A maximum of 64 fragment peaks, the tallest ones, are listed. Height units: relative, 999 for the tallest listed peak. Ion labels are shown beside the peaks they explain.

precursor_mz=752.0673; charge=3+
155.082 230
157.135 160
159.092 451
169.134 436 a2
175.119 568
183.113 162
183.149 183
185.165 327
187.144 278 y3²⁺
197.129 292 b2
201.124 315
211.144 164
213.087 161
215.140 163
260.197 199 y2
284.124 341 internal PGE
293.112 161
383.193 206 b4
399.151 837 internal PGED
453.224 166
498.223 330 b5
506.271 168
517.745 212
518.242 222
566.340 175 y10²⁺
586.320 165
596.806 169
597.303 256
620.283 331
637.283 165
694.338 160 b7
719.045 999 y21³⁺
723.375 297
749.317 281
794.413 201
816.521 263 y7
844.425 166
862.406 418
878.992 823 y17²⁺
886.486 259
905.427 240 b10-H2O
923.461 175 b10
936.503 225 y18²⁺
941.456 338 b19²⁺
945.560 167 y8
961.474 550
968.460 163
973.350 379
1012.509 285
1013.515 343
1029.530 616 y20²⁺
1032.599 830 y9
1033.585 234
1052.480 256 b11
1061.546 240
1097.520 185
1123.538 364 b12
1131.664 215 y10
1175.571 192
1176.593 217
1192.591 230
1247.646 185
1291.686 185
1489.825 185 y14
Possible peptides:
- VPGEDPVAGTEAVSESLKDILK: 99%
Theoretical neutral mass: 2253.1740 Da
Cleavages seen: 14 of 21
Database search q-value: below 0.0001
Protein match: C2 calcium dependent domain containing 2 (C2CD2, A0AAA9SD03)
Protein positions: 196-217
Species: Bos taurus

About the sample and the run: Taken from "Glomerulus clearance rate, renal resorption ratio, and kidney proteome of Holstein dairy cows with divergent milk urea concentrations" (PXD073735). Sample species: Bos taurus. Sample conditions: strain: German Holstein; material: kidney cortex and medulla; medium: total mixed ration, 15% crude protein. Peptides were generated by digestion with trypsin. Acquired on Q Exactive HF.